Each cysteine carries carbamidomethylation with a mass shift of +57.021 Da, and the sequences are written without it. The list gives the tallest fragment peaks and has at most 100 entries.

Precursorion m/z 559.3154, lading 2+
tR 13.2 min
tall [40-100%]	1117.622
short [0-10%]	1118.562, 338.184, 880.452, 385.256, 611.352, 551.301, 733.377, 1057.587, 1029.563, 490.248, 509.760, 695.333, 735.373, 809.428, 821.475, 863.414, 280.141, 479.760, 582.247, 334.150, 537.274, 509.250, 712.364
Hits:
1. AAHARPEPLR, 0.90
Mods: none
Formula: C48H80N18O13
Monoisotopic mass: 1116.6152 Da
Precursor mass error: +0.9 ppm
Matched intensity: 76%
From protein: Amylosucrase SucB (CCNA_01193, A0A0H3C6Q6)
Protein positions: 54-63
Species: Caulobacter vibrioides
Precursor neutral mass: 1116.616 Da
Explained peaks: 280.141: b3; 385.256: y3; 479.760: y8-NH3^2; 490.248: b5-NH3; 611.352: y5; 733.377: b7; 821.475: y7-NH3; 1029.563: y9-NH3; 1117.622: precursor

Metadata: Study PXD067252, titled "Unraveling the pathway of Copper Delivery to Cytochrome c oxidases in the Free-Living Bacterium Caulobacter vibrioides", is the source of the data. The sample is from Caulobacter vibrioides NA1000. Conditions of this sample: strain: NA1000; material: whole cells. Digestion of the proteins employed trypsin. The mass spectrometer was timsTOF Pro.